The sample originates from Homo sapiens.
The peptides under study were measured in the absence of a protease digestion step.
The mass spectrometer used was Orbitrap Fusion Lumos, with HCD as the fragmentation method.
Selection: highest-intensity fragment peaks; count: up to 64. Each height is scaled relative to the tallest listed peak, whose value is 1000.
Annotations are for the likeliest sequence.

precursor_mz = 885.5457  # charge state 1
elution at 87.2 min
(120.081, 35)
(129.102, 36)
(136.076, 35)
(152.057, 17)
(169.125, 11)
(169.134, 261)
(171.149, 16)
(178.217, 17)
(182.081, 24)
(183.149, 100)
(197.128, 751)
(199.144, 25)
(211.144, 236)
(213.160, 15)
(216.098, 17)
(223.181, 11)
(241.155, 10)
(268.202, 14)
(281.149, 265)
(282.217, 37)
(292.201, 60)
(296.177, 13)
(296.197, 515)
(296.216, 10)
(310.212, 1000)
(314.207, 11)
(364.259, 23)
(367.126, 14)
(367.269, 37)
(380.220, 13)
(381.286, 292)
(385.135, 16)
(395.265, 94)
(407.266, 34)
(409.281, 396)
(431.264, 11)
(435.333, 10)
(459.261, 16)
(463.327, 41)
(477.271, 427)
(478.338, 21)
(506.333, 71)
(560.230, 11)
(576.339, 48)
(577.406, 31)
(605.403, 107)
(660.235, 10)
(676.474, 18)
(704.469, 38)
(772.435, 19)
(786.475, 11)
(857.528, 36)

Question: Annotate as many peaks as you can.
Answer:
y1: 182.081
y2: 281.149
y3: 380.220
y4: 477.271
y5: 576.339
y7: 786.475
b2: 197.128
b3: 310.212
b4: 409.281
b5: 506.333
b6: 605.403
b7: 704.469
y4-H2O: 459.261
a2: 169.134
a3: 282.217
a4: 381.286
a5: 478.338
a6: 577.406
a7: 676.474
internal VV-CO: 171.149
internal PI-CO: 183.149
internal VV: 199.144
internal PI: 211.144
internal IV: 213.160
internal VPV: 296.197
internal VPVV: 395.265
internal PIVP: 407.266
imm(Y): 136.076

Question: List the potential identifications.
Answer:
#1 VPIVPVVY	99%

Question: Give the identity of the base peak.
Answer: The peak at m/z 310.212 belongs to b3, i.e. the first 3 residues (VPI), charge 1+.